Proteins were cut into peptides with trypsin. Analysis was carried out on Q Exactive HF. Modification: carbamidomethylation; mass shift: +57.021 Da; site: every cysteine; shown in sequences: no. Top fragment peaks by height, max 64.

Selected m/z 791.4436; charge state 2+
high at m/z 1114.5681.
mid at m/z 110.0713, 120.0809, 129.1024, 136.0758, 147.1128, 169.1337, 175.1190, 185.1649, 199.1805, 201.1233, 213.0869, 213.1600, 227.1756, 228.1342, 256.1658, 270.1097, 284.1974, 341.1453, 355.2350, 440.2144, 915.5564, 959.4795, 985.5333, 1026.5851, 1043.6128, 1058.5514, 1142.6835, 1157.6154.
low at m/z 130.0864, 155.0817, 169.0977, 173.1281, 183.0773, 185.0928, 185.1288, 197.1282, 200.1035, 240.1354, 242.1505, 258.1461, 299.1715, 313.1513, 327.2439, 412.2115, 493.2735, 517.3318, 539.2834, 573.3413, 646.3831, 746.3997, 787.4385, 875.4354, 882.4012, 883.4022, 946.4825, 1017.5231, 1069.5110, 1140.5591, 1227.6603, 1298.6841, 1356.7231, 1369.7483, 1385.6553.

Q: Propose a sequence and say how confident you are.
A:
- VLAALPAAELVQACR: 99%

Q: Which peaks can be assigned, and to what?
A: [(1114.57, "y10"), (284.20, "b3"), (355.24, "b4"), (175.12, "y1"), (256.17, "int. LAA"), (213.16, "b2"), (185.16, "a2"), (746.40, "y6"), (1369.75, "y13"), (240.14, "int. PAA"), (946.48, "y8"), (875.44, "y7"), (299.17, "int. VQA"), (1298.68, "y12"), (1227.66, "y11"), (1017.52, "y9")]